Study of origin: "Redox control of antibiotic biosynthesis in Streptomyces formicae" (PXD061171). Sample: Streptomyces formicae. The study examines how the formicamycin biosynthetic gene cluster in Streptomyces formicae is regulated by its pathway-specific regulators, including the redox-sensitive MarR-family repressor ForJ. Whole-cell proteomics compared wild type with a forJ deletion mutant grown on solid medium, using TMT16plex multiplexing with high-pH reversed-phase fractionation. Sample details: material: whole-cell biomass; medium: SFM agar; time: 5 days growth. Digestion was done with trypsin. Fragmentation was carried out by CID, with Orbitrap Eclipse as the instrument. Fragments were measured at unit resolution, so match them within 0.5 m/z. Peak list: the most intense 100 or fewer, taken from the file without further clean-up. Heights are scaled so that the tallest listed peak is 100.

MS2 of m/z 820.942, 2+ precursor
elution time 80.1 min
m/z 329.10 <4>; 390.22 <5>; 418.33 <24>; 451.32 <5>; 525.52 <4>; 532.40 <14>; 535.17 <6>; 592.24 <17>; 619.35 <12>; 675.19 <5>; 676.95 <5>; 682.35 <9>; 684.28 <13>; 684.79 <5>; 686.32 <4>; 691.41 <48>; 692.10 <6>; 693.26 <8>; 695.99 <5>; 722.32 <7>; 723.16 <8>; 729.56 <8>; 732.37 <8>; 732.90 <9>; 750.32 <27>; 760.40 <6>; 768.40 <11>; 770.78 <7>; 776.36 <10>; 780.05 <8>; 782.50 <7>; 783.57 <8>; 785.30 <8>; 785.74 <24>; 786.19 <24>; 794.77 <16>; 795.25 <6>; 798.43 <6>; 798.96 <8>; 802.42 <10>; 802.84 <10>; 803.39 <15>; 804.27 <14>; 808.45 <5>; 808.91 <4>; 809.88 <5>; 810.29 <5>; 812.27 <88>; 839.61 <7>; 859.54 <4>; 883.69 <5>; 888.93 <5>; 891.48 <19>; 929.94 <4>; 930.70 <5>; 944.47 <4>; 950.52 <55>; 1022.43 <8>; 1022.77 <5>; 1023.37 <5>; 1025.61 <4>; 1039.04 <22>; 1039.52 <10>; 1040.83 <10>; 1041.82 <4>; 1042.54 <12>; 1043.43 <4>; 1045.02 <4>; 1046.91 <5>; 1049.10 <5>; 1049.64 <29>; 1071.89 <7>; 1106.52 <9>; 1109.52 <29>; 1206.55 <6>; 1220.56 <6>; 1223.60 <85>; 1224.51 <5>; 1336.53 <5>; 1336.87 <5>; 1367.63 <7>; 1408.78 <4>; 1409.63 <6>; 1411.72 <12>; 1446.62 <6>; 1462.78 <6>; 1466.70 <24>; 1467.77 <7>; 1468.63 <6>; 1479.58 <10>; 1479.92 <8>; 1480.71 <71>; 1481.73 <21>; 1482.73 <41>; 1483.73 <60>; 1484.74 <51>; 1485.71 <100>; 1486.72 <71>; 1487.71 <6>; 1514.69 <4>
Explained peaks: 535.17 [y4+], 592.24 [y5+], 691.41 [y6+], 891.48 [y8+], 1022.43 [y9+], 1109.52 [y10+], 1223.60 [y11+], 418.33 [b1+], 532.40 [b2+], 619.35 [b3+], 750.32 [b4+], 950.52 [b6+], 1049.64 [b7+], 1106.52 [b8+], 1220.56 [b9+], 1367.63 [b10+], 1466.70 [b11+], 802.42 [y7-H2O+], 1206.55 [y11-NH3+], 732.37 [b4-H2O+], 390.22 [a1+], 803.39 [b5-H2O+ or y7-NH3+], 812.27 [precursor-H2O++], 1224.51 [y11+ isotope], 1467.77 [b11+ isotope]
Top hit: (+304.21)-LNSMAEVGNFVR
Probability correct: 99%
Chemical formula: C65[13C]7H118N18[15N]2O21S; Theoretical neutral mass: 1639.8677 Da; From protein: UPF0182 protein KY5_5326 (KY5_5326, A0A291QFT9); Location: 803-814; Residues whose order the peaks leave open: A5-E6